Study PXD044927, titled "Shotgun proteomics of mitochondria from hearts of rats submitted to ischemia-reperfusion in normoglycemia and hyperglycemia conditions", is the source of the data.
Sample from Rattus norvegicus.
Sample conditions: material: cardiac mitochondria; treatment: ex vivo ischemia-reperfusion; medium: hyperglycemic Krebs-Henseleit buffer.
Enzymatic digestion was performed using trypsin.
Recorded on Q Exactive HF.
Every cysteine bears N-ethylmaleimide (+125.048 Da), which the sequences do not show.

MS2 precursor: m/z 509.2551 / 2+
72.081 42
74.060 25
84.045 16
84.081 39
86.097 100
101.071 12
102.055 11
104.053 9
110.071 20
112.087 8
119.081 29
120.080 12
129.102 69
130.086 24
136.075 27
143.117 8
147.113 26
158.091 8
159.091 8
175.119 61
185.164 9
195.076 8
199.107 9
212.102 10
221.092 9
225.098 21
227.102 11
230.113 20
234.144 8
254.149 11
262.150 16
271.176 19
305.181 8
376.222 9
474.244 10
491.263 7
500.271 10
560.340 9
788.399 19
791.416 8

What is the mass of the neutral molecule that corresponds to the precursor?
(m/z − 1.00728) × 2 = 1016.496 Da.

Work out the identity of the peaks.
147.113 [y1 +K]; 234.144 [y2 +S]; 305.181 [y3 +A]; 376.222 [y4 +A]; 560.340 [y6 +AL]; 788.399 [y7 +C]; 230.113 [b2 +TQ]; 129.102 [y1-H2O]; 130.086 [y1-NH3]; 212.102 [b2-H2O]; 74.060 [a1]; 84.045 [immonium Q-NH3]; 84.081 [immonium K-NH3]; 86.097 [immonium L/I]; 101.071 [immonium Q]

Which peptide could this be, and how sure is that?
TQCALAASK
Estimated probability: 99%
Lower-ranked matches: none close